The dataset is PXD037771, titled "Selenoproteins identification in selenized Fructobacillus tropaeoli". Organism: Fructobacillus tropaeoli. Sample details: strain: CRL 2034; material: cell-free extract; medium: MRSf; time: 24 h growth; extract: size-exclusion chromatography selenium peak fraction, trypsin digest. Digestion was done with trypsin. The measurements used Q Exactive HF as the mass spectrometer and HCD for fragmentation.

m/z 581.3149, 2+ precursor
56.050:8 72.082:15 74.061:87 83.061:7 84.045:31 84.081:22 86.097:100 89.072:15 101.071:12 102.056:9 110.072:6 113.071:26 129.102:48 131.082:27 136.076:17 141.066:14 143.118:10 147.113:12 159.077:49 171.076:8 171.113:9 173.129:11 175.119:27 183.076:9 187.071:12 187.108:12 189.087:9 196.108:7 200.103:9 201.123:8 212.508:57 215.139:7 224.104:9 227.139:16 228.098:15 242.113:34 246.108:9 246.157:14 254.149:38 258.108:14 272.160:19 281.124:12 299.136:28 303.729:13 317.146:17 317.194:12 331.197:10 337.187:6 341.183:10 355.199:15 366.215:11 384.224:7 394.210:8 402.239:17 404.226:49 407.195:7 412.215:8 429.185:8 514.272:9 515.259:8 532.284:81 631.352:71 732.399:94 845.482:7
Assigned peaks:
175.119: y1
246.157: y2
317.194: y3
404.226: y4
532.284: y5
631.352: y6
732.399: y7
845.482: y8
159.077: b2
317.146: b4
514.272: y5-H2O
515.259: y5-NH3
141.066: b2-H2O
242.113: b3-H2O
299.136: b4-H2O
412.215: b5-H2O
131.082: a2
143.118: int GL-CO
171.076: int ST-H2O
171.113: int GL
173.129: int TV-CO
189.087: int ST
201.123: int TV
215.139: int LT
228.098: int STG-H2O
246.108: int STG
254.149: int TGL-H2O
272.160: int TGL
72.082: imm. V
74.061: imm. T
84.045: imm. Q-NH3
86.097: imm. L/I
101.071: imm. Q
Shortlist:
1. ASTGLTVQSAAR	99%
Mods: none | Molecular formula: C47H84N16O18 | Theoretical neutral mass: 1160.6149 Da | Bonds covered: 9 of 11 | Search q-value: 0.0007 | Termini: one end was not made by the enzyme | Residues the ladder does not order: A1-S2, T3-G4